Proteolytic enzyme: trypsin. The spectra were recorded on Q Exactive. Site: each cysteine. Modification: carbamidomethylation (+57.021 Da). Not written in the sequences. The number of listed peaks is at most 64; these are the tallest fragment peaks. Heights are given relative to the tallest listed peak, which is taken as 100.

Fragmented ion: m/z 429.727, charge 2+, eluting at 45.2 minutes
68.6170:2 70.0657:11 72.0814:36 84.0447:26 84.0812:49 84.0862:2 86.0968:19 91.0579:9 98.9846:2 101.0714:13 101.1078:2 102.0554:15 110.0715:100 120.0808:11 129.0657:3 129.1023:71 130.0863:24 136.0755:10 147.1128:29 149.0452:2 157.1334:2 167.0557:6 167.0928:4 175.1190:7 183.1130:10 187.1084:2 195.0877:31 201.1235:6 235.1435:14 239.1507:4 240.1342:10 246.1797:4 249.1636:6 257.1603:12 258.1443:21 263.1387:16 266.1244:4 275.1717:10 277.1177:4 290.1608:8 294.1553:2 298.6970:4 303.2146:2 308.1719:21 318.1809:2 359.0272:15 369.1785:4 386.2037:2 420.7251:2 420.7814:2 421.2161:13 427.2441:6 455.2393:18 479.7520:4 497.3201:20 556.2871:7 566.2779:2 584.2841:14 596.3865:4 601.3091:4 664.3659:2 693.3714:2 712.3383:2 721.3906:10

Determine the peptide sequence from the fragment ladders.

Charge 2+ and m/z 429.727 put the neutral mass of the precursor at 857.439 Da.

y series (read from the C-terminus; start 19.018, water plus a proton):
y1 147.1128: +128.0950 = K
y2 275.1717: +128.0589 = Q
y? 664.3659: +389.1942 = a gap, left open
y? 721.3906: +57.0247 = G
Step from the final y ion to the whole peptide (MH+): 137.06 = H

With a proton (1.007) as the starting point, the b ladder from the N-terminus reads:
b2 195.0877: +194.0804 = tentatively G + H, order unknown
b3 308.1719: +113.0842 = L/I
b4 455.2393: +147.0674 = F
b5 584.2841: +129.0448 = E
b6 712.3383: +128.0542 = Q
Last b ion to MH+ minus water: 128.10 = K

The match is the peptide HGLFEQK. Its calculated mass is 857.440 Da. Telling L from I takes more than these masses.

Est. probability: 99%
Interpreted peaks: 147.1128 y1; 275.1717 y2; 664.3659 y5; 721.3906 y6; 195.0877 b2; 308.1719 b3; 455.2393 b4; 584.2841 b5; 712.3383 b6; 129.1023 y1-H2O; 130.0863 y1-NH3; 257.1603 y2-H2O; 258.1443 y2-NH3; 386.2037 y3-H2O; 290.1608 b3-H2O; 566.2779 b5-H2O; 167.0928 a2; 427.2441 a4; 556.2871 a5; 420.7251 precursor-H2O(2+); 421.2161 precursor-NH3(2+); 277.1177 int FE; 318.1809 int GLF; 84.0447 imm(E-H2O); 84.0812 imm(K-NH3); 86.0968 imm(L/I); 101.0714 imm(Q); 101.1078 imm(K); 102.0554 imm(E); 110.0715 imm(H); 120.0808 imm(F)